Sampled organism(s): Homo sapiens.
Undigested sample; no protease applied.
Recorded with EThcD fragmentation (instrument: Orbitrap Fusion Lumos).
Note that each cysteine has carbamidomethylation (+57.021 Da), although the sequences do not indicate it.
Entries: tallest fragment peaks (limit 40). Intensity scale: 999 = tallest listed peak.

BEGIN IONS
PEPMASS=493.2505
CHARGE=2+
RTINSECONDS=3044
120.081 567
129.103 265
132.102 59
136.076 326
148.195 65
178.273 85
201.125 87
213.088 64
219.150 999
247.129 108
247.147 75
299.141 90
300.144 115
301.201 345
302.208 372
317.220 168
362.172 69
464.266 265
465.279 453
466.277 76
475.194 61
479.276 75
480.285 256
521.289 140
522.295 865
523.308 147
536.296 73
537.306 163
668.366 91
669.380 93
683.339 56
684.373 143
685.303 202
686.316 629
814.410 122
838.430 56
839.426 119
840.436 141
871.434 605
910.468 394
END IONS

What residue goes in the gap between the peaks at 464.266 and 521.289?
Here the gap is 57.023, a match for glycine (G) with its residue mass of 57.021.

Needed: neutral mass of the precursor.
Subtract 1.00728 from the m/z and multiply the result by 2: 984.486 Da.

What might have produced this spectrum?
ETAFGYKGL [99%]

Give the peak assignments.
[(132.102, "y1"), (317.220, "y3"), (480.285, "y4"), (537.306, "y5"), (684.373, "y6"), (301.201, "z3"), (464.266, "z4"), (521.289, "z5"), (840.436, "z8"), (686.316, "c6"), (814.410, "c7"), (871.434, "c8"), (839.426, "y8-NH3"), (302.208, "z3+H"), (522.295, "z5+H"), (213.088, "b2-H2O"), (120.081, "Imm-F"), (136.076, "Imm-Y")]

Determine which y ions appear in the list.
y1, y3, y4, y5 and y6.